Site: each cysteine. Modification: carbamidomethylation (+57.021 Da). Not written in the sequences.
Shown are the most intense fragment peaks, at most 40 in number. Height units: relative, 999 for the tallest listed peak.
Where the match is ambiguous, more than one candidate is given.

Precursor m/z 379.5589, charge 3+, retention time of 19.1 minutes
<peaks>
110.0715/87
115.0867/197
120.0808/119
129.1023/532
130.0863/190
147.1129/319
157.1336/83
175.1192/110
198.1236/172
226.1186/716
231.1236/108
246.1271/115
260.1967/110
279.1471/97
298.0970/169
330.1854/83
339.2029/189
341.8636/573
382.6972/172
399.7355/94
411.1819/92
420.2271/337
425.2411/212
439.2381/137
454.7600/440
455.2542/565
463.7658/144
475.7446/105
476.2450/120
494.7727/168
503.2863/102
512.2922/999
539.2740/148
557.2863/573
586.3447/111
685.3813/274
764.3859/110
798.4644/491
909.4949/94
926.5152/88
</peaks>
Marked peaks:
| m/z | ion |
|---|---|
| 110.07 | H immonium |
| 129.10 | y1-H2O |
| 130.09 | y1-NH3 |
| 147.11 | y1 |
| 198.12 | internal PQ-CO |
| 226.12 | internal PQ |
| 260.20 | y2 |
| 279.15 | y4²⁺ |
| 298.10 | internal HC |
| 339.20 | b3 |
| 341.86 | y8³⁺ |
| 399.74 | y6²⁺ |
| 411.18 | internal HCI |
| 420.23 | y3 |
| 439.24 | b7²⁺ |
| 455.25 | y7-NH3²⁺ |
| 463.77 | y7²⁺ |
| 512.29 | y8²⁺ |
| 539.27 | y4-H2O |
| 557.29 | y4 |
| 685.38 | y5 |
| 764.39 | internal PQLKHC |
| 798.46 | y6 |
| 909.49 | y7-NH3 |
| 926.52 | y7 |
Possible peptides:
- LPQLKHCIK - 0.99
Mods: only the fixed ones | Chemical formula: C51H89N15O12S | Bond coverage: 8 of 8 | Neutral mass: 1135.655 Da | Residues whose order the peaks leave open: none

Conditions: Sample details: run type: standard; material: synthetic tryptic peptide pool. The instrument was Orbitrap Fusion ETD, and the fragmentation method was HCD. These are synthetic peptides, not a digest.